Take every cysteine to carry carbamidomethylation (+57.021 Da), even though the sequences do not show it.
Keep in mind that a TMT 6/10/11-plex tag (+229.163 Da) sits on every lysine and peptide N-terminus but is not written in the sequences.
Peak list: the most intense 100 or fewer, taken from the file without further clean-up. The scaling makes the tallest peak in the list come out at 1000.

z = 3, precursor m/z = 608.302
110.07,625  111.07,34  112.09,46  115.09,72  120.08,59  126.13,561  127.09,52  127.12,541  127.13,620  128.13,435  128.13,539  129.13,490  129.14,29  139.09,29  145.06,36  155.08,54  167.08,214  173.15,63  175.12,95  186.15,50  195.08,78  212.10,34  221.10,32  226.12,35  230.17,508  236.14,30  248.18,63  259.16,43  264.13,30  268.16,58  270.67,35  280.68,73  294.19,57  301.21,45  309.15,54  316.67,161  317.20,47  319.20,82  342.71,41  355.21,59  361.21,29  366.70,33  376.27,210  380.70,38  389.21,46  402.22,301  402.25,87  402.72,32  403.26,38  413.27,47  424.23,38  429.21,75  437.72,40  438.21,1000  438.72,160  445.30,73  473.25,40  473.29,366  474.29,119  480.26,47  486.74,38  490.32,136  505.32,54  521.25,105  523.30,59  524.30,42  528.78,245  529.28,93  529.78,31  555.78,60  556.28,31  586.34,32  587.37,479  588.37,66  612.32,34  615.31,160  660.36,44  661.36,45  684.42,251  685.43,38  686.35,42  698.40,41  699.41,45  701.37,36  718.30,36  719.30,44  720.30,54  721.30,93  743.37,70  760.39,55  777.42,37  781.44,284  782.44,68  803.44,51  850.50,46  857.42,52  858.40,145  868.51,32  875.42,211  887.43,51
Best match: MRDAGDPS(ph)PPNK
Confidence: very strong, 99%
PTMs: phosphorylation on S8; Chemical formula: C68[13C]8H126N19[15N]2O26PS; Calculated monoisotopic mass: 1821.8850 Da; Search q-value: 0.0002; Protein: WW domain-containing adapter protein with coiled-coil (WAC, Q9BTA9); Species: Homo sapiens; Measured neutral mass: 1821.884 Da; Order taken from the database: A4-G5
Matched peaks: 438.21 [b6^2+], 127.13 [tag reporter], 126.13 [tag reporter], 127.12 [tag reporter], 128.13 [tag reporter], 230.17 [tag ion], 129.13 [tag reporter], 587.37 [y3], 128.13 [tag reporter], 473.29 [y2-NH3], 684.42 [y4], 875.42 [b6], 376.27 [y1], 316.67 [b3^2+], 615.31 [b3-NH3], 438.72 [b6^2+ iso1], 858.40 [b6-NH3], 490.32 [y2], 474.29 [y2-NH3 iso1], 521.25 [b8-H3PO4^2+], 429.21 [b6-H2O^2+], 743.37 [b5-NH3], 588.37 [y3 iso1], 294.19 [y3^2+], 760.39 [b5], 309.15 [internal PPN], 857.42 [b6-H2O], 112.09 [imm R-NH3], 850.50 [y6-H3PO4], 259.16 [b2^2+], 686.35 [b4-NH3], 342.71 [y4^2+], 685.43 [y4 iso1], 380.70 [b5^2+], 486.74 [b7^2+], 212.10 [internal PN], 129.14 [tag reporter], 361.21 [b1]

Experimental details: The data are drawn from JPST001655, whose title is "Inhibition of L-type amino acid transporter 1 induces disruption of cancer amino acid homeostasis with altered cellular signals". The sample derives from Homo sapiens. Digestion enzyme: trypsin. For these measurements the instrument was Q Exactive.